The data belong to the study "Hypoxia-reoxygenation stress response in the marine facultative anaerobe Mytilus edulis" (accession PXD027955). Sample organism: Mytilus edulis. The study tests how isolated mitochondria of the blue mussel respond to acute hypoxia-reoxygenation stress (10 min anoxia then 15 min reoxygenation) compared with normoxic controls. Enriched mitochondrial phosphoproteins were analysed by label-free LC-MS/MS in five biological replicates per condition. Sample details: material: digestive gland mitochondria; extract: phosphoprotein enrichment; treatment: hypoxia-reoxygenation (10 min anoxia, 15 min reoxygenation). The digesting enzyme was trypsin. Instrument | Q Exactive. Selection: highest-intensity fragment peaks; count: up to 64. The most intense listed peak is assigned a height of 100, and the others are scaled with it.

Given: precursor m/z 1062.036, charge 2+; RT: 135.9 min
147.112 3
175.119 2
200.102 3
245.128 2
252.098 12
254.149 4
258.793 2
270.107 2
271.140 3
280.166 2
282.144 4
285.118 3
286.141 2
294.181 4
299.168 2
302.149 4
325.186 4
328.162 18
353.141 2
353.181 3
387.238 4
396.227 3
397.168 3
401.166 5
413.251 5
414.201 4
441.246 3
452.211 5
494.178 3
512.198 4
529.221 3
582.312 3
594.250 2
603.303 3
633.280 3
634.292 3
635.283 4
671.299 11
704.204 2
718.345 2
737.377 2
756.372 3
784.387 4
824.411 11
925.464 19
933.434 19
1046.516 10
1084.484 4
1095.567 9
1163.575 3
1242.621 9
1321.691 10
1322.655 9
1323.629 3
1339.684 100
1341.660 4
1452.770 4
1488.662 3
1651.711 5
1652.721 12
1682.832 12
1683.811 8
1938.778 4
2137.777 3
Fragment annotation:
147.11,y1
294.18,y2
737.38,y6
824.41,y7
925.46,y8
1095.57,y10
1242.62,y11
1339.68,y12
1452.77,y13
1682.83,y15
271.14,b3
328.16,b4
441.25,b5
671.30,b7
784.39,b8
1321.69,y12-H2O
1322.66,y12-NH3
413.25,a5
200.10,int(AQ)
245.13,int(PF)
286.14,int(GID)
299.17,int(QGI)
302.15,int(PFG)
401.17,int(GIDD)
Candidates:
#1 AAQGIDDIPFGITSNTDIFK, 0.99
Modified residues: none; Chemical formula: C95H147N23O32; Theoretical neutral mass: 2122.0582 Da; Share of listed intensity explained: 59%; Bonds covered: 12 of 19; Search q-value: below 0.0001; Protein: Protein disulfide-isomerase (MEDL_49254, A0A8S3TYR7); Protein positions: 171-190